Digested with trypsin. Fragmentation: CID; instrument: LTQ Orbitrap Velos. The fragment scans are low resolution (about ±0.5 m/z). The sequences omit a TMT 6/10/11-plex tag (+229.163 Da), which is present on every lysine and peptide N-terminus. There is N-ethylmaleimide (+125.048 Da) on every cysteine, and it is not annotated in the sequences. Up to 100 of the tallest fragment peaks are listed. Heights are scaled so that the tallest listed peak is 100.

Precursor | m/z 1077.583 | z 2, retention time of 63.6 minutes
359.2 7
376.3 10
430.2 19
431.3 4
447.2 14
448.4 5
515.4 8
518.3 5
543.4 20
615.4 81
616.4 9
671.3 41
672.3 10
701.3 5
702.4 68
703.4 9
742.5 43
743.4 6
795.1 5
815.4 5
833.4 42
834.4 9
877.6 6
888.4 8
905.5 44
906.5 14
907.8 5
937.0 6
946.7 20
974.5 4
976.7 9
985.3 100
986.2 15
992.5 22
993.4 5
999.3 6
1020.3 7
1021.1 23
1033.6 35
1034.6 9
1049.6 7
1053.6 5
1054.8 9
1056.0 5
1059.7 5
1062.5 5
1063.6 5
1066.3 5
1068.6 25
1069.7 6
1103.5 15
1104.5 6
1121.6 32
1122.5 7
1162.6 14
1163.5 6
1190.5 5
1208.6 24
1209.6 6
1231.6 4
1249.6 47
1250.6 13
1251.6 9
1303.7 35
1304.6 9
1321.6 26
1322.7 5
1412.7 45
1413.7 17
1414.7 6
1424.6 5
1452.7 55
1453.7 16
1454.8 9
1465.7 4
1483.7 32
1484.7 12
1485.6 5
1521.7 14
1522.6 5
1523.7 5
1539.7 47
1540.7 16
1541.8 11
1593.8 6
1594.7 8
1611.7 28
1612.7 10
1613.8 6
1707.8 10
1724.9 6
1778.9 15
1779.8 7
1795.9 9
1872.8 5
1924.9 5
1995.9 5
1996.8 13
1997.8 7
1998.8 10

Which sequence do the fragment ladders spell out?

Neutral precursor mass: 2153.151 Da, from m/z 1077.583 at charge 2+.

For the y series, read from the C-terminus and start from water plus a proton (19.018):
y1 376.3: +357.3 = K(+229.16)
y2 447.2: +70.9 = A
y3 518.3: +71.1 = A
y4 615.4: +97.1 = P
y5 702.4: +87.0 = S
y6 833.4: +131.0 = M
y7 946.7: +113.3 = L/I
y8 1033.6: +86.9 = S
y9 1162.6: +129.0 = E
y10 1249.6: +87.0 = S
y11 1412.7: +163.1 = Y
y12 1483.7: +71.0 = A
y13 1611.7: +128.0 = Q
y14 1724.9: +113.2 = L/I
y15 1795.9: +71.0 = A
Last y -> MH+ (whole peptide): 358.3 = E with the terminal +229.16

b series, N-terminal end first, starting from the mass of a proton (1.007):
b2 430.2: +429.2 = tentatively A + E, or L/I + S, or T + V, after taking off the terminal +229.16, order unknown
b3 543.4: +113.2 = L/I
b4 671.3: +127.9 = Q
b6 905.5: +234.2 = tentatively A + Y, or F + S, or H + P, or M(+15.99) + S, order unknown
b7 992.5: +87.0 = S
b8 1121.6: +129.1 = E
b9 1208.6: +87.0 = S
b10 1321.6: +113.0 = L/I
b11 1452.7: +131.1 = M
b12 1539.7: +87.0 = S
b14 1707.8: +168.1 = tentatively A + P, order unknown
b15 1778.9: +71.1 = A
From the last b ion up to MH+ less water: 357.2 = K(+229.16)

Match: EAIQAYSESLMSPAAK, calculated mass 2153.144 Da. Caveat: nothing in these steps tells L from I.

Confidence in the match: very high
What each peak is: 376.3 [y_1 +K], 447.2 [y_2 +A], 518.3 [y_3 +A], 615.4 [y_4 +P], 702.4 [y_5 +S], 833.4 [y_6 +M], 946.7 [y_7 +L], 1033.6 [y_8 +S], 1162.6 [y_9 +E], 1249.6 [y_10 +S], 1412.7 [y_11 +Y], 1483.7 [y_12 +A], 1611.7 [y_13 +Q], 1724.9 [y_14 +I], 1795.9 [y_15 +A], 430.2 [b_2 +EA], 543.4 [b_3 +I], 671.3 [b_4 +Q], 905.5 [b_6 +AY], 992.5 [b_7 +S], 1121.6 [b_8 +E], 1208.6 [b_9 +S], 1321.6 [b_10 +L], 1452.7 [b_11 +M], 1539.7 [b_12 +S], 1707.8 [b_14 +PA], 1778.9 [b_15 +A], 815.4 [y_6-H2O], 1231.6 [y_10-H2O], 1465.7 [y_12-H2O], 1593.8 [y_13-H2O], 1594.7 [y_13-NH3], 888.4 [b_6-NH3], 974.5 [b_7-H2O], 1103.5 [b_8-H2O], 1190.5 [b_9-H2O], 1303.7 [b_10-H2O], 1521.7 [b_12-H2O], 515.4 [a_3], 1424.6 [a_11], 742.5 [y_12++ or b_5], 1068.6 [p-H2O++], 431.3 [b_2 isotope], 448.4 [y_2 isotope], 616.4 [y_4 isotope], 672.3 [b_4 isotope], 703.4 [y_5 isotope], 834.4 [y_6 isotope], 906.5 [b_6 isotope], 993.4 [b_7 isotope], 1034.6 [y_8 isotope], 1122.5 [b_8 isotope], 1163.5 [y_9 isotope], 1209.6 [b_9 isotope], 1250.6 [y_10 isotope], 1322.7 [b_10 isotope], 1413.7 [y_11 isotope], 1453.7 [b_11 isotope], 1484.7 [y_12 isotope], 1540.7 [b_12 isotope], 1612.7 [y_13 isotope], 1779.8 [b_15 isotope]